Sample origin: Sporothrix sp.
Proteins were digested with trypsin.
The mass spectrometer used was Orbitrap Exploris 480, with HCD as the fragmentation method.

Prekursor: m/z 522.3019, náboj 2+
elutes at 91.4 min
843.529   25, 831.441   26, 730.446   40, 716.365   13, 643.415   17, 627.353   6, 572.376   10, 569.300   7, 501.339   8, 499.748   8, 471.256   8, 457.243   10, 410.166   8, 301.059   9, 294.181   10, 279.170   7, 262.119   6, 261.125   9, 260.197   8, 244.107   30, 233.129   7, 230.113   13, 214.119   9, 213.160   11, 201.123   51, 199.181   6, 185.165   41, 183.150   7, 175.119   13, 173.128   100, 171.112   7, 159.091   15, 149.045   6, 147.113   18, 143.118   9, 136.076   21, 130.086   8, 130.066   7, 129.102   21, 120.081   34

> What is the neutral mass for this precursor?
Neutral mass = 2 × (m/z − 1.00728) = 1042.589 Da.

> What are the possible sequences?
1. VLGFGLYFK	99%

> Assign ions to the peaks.
185.165 → a2
120.081 → imm(F)
831.441 → y7
136.076 → imm(Y)
129.102 → y1-H2O
147.113 → y1
213.160 → b2
457.243 → y3
294.181 → y2
130.086 → y1-NH3
262.119 → GFG internal
627.353 → y5

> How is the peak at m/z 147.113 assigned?
The peak at m/z 147.113 comes from y1, that is, the last residue (K), charge 1+.

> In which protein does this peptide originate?
Serologically defined colon cancer antigen 1 (SEPCBS57363_001274, A0ABP0DCB3, Sporothrix epigloea), residues 723 to 731; it is shared, with other genes numbering 1.

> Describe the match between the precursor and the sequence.
The calculated value is m/z 522.2999, and the resulting error is +3.9 ppm.

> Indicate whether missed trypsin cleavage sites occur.
There are none.